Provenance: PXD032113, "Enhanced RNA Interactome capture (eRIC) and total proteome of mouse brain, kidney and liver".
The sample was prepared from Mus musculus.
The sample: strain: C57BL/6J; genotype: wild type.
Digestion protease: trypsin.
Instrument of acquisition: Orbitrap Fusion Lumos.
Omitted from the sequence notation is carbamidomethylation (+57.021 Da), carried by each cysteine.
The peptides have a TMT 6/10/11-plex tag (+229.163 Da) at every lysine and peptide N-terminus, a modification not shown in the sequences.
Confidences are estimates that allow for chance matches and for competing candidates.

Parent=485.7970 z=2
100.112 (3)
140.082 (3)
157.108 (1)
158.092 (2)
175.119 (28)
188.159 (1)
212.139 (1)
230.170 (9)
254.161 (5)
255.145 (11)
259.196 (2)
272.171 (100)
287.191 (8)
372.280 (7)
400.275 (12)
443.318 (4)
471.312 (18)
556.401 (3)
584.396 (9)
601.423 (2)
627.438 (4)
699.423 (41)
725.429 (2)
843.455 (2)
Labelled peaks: y_1-18 157.108; y_1-17 158.092; y_1 175.119; whole tag 230.170; y_2-18 254.161; y_2-17 255.145; a_1 259.196; y_2 272.171; b_1 287.191; a_2 372.280; b_2 400.275; a_3 443.318; b_3 471.312; a_4 556.401; b_4 584.396; b_5 699.423
Candidate: GLALDPR - confident
Formula: C40[13C]4H76N11[15N]O12
Theoretical neutral mass: 969.5810 Da
Precursor mass error: -1.6 ppm
Bond coverage: 6 of 6
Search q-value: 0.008
Source protein: Low-density lipoprotein receptor-related protein 2 (Lrp2, A2ARV4)
Location: 1557-1563
Taxon: Mus musculus
Neutral mass: 969.579 Da
Stretches of unproven order: none